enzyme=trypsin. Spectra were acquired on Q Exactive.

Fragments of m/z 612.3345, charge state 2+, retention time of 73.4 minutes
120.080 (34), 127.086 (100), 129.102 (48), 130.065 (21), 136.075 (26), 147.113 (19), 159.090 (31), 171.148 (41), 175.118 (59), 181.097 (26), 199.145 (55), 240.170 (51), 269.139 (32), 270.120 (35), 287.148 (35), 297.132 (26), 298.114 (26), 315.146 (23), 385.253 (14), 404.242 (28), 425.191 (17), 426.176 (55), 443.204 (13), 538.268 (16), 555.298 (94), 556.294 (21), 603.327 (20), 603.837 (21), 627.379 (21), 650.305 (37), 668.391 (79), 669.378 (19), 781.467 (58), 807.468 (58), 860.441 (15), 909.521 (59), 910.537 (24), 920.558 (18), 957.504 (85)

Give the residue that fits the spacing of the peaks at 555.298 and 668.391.
Between the peaks lies a gap of 113.093, matching leucine or isoleucine (L/I), for which the residue mass is 113.084.

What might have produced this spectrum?
QWQLLGSVHR
Assignment confidence: near certain, 99%

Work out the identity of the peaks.
159.090 [W immonium]; 175.118 [y1]; 287.148 [a2]; 297.132 [b2-H2O]; 298.114 [b2-NH3]; 315.146 [b2]; 425.191 [b3-H2O]; 426.176 [b3-NH3]; 443.204 [b3]; 538.268 [b4-H2O]; 555.298 [y5]; 556.294 [b4]; 603.327 [p-H2O++]; 668.391 [y6]; 669.378 [b5]; 781.467 [y7]; 909.521 [y8]

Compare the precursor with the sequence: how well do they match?
Referenced to the computed m/z of 612.3358, the error is -2.2 ppm.